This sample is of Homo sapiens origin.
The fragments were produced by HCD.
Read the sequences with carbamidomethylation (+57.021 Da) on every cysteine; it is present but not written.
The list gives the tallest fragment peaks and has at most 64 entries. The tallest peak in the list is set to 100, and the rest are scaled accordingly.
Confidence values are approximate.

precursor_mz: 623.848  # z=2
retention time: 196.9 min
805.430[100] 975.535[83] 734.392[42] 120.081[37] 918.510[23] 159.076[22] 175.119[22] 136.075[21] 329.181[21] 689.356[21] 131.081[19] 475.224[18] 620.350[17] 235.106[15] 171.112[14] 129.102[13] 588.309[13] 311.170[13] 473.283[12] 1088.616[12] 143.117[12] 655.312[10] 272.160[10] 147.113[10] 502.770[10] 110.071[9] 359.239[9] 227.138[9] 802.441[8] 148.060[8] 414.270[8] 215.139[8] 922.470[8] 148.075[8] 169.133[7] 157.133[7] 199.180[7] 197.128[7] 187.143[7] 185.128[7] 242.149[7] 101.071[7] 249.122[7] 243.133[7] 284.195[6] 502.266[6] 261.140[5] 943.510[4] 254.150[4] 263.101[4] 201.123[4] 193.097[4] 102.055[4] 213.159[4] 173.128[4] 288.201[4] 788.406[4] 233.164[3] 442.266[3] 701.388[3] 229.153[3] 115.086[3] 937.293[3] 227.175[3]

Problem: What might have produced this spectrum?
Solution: SALGLANFNAIR [0.99]

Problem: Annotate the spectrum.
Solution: 120.081: immonium F; 131.081: a2; 143.117: internal LG-CO; 157.133: internal AL-CO; 159.076: b2; 171.112: internal LG; 175.119: y1; 185.128: internal AL; 242.149: internal ALG; 254.150: b3-H2O; 272.160: b3; 284.195: internal LGL; 288.201: y2; 311.170: b4-H2O; 329.181: b4; 359.239: y3; 414.270: a5; 442.266: b5; 473.283: y4; 620.350: y5; 734.392: y6; 788.406: y7-NH3; 805.430: y7; 918.510: y8; 975.535: y9; 1088.616: y10

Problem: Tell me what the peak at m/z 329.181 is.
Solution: m/z 329.181 is due to b4, that is, the first 4 residues (SALG), charge 1+.

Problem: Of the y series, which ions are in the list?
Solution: y1, y2, y3, y4, y5, y6, y7, y8, y9 and y10.

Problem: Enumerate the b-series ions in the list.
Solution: b2, b3, b4 and b5.

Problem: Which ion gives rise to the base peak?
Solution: For m/z 805.430, the assignment is y7: the last 7 residues (ANFNAIR), charge 1+.